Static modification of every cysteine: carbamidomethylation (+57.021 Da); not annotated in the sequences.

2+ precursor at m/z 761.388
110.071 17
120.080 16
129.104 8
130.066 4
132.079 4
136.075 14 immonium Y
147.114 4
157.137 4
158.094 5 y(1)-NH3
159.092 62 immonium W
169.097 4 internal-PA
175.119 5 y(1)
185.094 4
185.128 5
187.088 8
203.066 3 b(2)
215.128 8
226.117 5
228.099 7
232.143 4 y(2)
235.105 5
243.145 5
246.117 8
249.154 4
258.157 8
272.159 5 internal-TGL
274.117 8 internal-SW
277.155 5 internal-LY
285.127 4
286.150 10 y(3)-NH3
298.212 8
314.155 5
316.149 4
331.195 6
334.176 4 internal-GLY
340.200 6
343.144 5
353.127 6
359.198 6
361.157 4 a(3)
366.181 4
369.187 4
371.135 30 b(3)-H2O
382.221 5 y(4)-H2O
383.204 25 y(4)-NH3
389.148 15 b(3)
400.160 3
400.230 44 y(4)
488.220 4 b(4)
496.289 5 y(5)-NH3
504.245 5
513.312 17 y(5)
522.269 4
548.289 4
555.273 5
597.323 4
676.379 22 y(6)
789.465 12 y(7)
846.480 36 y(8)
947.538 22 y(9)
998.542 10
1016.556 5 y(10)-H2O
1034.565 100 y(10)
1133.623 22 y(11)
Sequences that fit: {"DSWVSTGLYLPAGR": "very high"}
Modified residues: none | Elemental formula: C69H104N18O21 | Calculated mass: 1520.7623 Da | Matched intensity: 70%

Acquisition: The origin of the sample is Oryctolagus cuniculus cuniculus. The sample: strain: paternal line R; material: spermatozoa. The peptides result from digestion with trypsin. What were the spectra measured on? TripleTOF 5600.